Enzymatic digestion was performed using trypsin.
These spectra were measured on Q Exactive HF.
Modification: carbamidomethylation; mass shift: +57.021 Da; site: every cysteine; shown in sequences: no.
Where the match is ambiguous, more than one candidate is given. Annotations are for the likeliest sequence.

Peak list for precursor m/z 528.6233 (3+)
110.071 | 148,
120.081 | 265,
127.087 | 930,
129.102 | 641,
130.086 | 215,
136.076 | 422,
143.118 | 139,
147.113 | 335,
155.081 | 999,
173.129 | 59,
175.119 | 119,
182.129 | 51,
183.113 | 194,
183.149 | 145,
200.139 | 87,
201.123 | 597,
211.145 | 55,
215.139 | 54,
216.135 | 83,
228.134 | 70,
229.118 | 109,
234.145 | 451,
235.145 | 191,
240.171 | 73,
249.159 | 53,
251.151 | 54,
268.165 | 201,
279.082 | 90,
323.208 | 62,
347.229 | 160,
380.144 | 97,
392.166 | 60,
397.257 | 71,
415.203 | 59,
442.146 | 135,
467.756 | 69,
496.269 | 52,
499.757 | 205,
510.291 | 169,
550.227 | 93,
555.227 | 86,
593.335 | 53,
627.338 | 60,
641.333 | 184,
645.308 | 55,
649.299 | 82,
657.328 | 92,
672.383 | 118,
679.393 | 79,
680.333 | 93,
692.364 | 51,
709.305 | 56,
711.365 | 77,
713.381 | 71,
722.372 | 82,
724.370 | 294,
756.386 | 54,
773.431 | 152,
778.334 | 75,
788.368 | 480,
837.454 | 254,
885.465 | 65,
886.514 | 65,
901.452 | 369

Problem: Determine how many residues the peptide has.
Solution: 13 residues in total.

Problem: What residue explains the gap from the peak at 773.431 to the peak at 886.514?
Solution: The difference is 113.083, which corresponds to leucine or isoleucine (L/I), residue mass 113.084.

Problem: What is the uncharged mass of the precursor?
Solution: 1582.848 Da, calculated as (m/z − 1.00728) × 3.

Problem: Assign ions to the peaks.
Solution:
147.113,y1
397.257,y3
672.383,y5
773.431,y6
886.514,y7
228.134,b2
129.102,y1-H2O
130.086,y1-NH3
323.208,b3-H2O
680.333,b6-H2O
200.139,a2
110.071,H immonium
120.081,F immonium

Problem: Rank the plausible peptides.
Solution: QVLNQDLTFQHIK
Est. probability: 0.99
Not ruled out: none

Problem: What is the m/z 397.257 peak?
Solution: The annotation at m/z 397.257 is y3, which stands for the last 3 residues (HIK), charge 1+.

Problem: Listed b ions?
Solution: b2.

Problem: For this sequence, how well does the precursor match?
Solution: Calculation gives m/z 528.6229, hence an error of +0.8 ppm.

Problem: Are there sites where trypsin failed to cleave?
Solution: It has none.